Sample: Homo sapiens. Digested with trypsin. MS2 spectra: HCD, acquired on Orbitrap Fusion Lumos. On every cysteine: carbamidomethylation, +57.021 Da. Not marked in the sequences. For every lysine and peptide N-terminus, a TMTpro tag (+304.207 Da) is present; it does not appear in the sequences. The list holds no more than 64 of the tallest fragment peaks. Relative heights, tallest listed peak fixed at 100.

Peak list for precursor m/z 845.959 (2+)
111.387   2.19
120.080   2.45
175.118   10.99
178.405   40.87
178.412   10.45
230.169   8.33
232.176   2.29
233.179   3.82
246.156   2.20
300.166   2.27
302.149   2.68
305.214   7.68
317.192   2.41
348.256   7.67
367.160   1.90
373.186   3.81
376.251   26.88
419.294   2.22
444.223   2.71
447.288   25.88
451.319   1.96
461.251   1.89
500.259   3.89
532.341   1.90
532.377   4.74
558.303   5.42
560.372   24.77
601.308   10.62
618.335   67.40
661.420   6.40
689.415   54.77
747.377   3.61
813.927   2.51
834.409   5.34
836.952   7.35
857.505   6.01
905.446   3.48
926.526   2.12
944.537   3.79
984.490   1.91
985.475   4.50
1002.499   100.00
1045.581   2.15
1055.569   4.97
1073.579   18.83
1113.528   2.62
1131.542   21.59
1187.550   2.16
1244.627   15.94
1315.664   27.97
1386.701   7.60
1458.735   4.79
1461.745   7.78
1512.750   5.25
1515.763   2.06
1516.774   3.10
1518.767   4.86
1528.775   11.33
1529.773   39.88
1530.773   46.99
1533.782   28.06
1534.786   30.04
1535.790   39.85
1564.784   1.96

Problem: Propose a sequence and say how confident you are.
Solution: AALEPASEPGFAAR (almost certain, 99%)

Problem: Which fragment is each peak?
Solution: 1002.499 = y10; 618.335 = y6; 689.415 = b4; 1315.664 = y13; 376.251 = b1; 447.288 = b2; 560.372 = b3; 1131.542 = y11; 1073.579 = b8; 1244.627 = y12; 175.118 = y1; 601.308 = y6-NH3; 305.214 = cleaved tag; 348.256 = a1; 836.952 = p-H2O++; 661.420 = a4; 857.505 = b6; 834.409 = y8; 1055.569 = b8-H2O; 532.377 = a3; 985.475 = y10-NH3; 373.186 = int(PGFA); 944.537 = b7; 747.377 = y7; 905.446 = y9; 444.223 = y9-H2O++; 302.149 = int(PGF); 1113.528 = y11-H2O; 120.080 = Imm-F; 317.192 = y3; 300.166 = y3-NH3; 419.294 = a2; 246.156 = y2; 1045.581 = a8; 926.526 = b7-H2O; 984.490 = y10-H2O

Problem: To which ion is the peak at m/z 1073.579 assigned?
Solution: The peak at m/z 1073.579 belongs to b8, i.e. the first 8 residues (AALEPASE), charge 1+.

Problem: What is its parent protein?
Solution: Protein phosphatase 1 regulatory subunit 3E (PPP1R3E, Q9H7J1), residues 143 to 156.

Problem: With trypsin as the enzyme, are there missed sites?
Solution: Missed cleavages: none.